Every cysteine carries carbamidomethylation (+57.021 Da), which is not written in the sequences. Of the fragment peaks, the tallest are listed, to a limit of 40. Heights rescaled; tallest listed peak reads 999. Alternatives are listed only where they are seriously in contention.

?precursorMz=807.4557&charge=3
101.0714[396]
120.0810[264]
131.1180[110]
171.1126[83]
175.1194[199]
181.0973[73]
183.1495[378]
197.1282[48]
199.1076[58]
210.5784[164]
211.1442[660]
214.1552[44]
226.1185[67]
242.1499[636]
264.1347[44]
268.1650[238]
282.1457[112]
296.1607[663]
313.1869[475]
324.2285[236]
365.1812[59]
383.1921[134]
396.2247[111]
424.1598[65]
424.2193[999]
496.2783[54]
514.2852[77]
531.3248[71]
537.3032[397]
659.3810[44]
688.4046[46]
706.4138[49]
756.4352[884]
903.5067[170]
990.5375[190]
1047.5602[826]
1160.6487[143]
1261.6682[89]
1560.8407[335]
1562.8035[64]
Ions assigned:
- y1, 175.1194
- y5, 531.3248
- y6, 659.3810
- y7, 756.4352
- y8, 903.5067
- y9, 990.5375
- y10, 1047.5602
- y11, 1160.6487
- y15, 1560.8407
- b3, 296.1607
- b4, 424.2193
- b5, 537.3032
- a3, 268.1650
- a4, 396.2247
- int IG, 171.1126
- int PT-H2O, 181.0973
- int LP-CO, 183.1495
- int PT, 199.1076
- int LP, 211.1442
- int LQ-CO, 214.1552
- int PQ, 226.1185
- int LQ, 242.1499
- int ALQ, 313.1869
- int LPL, 324.2285
- int PTTTI, 514.2852
- Q immonium, 101.0714
- F immonium, 120.0810
Interpretation: (-17.03)-QALQLPLLPTTTIGSFPQTAAIR (near certain)
Mods: cyclisation to pyroglutamate on the N-terminus; Explained intensity: 89%; Bond coverage: 12 of 22; Protein match: 5-methyltetrahydropteroyltriglutamate--homocysteine methyltransferase (metE, Q0K0V6); Residues: 420-442; Order not shown by the fragments: Q1-L3, P6-L8, P9-T12, T19-I22

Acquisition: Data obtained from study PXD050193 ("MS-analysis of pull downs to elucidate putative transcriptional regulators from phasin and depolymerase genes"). Taxonomy: Cupriavidus necator H16. Promoter pull-down assays with crude protein extracts of a Ralstonia eutropha (Cupriavidus necator) H16-derived PHA copolymer-producing strain were used to find putative transcriptional regulators of the phasin gene phaP1 and the depolymerase genes phaZ3 and phaZ5. Extracts came from the growth phase (24 h, basal PHA) and the PHA-accumulation phase (72 h) on canola oil. Conditions of this sample: strain: Re2058/pCB113 (derived from H16); material: promoter pull-down eluate from crude protein extract; medium: mineral salts medium with canola oil and urea; treatment: promoter DNA pull-down. The protease here was trypsin. MS instrument: Q Exactive HF. Charge deconvolution was applied to those fragments whose charge was readable.